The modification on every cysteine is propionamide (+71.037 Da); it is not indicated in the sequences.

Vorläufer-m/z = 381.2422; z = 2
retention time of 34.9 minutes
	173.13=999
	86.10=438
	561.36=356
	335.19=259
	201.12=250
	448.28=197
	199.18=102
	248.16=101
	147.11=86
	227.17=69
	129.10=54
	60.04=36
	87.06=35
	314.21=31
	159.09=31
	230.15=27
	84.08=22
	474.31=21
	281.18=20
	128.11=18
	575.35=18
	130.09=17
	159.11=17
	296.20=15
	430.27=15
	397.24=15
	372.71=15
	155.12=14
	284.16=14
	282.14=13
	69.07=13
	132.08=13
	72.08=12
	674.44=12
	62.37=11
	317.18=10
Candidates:
#1 SLIISTK: 0.80
#2 SLLLSTK: 0.15
I/L variants: identical fragment masses.
Matched peaks under the best match: a1 at 60.04 | Imm-K-NH3 at 84.08 | Imm-L/I at 86.10 | y1-H2O at 129.10 | y1-NH3 at 130.09 | y1 at 147.11 | a2 at 173.13 | int LI-CO at 199.18 | b2 at 201.12 | int LI at 227.17 | y2-H2O at 230.15 | y2 at 248.16 | y5²⁺ at 281.18 | b3-H2O at 296.20 | b3 at 314.21 | y3-H2O at 317.18 | y3 at 335.19 | y4-H2O at 430.27 | y4 at 448.28 | y5 at 561.36 | y6 at 674.44

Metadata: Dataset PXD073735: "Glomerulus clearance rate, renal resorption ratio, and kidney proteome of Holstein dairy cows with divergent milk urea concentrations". Origin (species): Bos taurus. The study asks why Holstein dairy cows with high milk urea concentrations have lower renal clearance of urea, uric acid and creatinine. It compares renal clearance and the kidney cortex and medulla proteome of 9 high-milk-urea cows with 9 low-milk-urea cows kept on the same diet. Sample conditions: strain: German Holstein; material: kidney cortex and medulla; medium: total mixed ration, 15% crude protein. Cleavage enzyme: trypsin. Instrument: Q Exactive HF.